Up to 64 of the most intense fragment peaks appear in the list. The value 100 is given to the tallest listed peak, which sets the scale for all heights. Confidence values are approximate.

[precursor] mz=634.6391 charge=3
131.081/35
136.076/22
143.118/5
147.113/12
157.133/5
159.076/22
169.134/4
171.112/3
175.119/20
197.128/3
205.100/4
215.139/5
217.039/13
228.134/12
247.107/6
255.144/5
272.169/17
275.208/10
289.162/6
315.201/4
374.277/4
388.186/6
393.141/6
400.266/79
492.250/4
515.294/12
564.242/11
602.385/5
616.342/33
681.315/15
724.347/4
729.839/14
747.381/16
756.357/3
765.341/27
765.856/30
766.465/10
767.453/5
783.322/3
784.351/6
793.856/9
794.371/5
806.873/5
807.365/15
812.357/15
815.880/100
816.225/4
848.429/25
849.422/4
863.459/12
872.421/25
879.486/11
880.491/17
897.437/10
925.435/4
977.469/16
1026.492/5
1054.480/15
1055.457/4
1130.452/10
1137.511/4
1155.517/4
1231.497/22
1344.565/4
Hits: no peptide assigned

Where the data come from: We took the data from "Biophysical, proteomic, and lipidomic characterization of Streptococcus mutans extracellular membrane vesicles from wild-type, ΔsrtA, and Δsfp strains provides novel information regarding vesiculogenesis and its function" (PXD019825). In terms of species, the sample is from Streptococcus mutans serotype C. Sample details: material: cytoplasmic membrane; medium: Terleckyj defined medium; genotype: srtA deletion. The proteins had been digested by trypsin. Measurements were performed with Q Exactive HF as the instrument.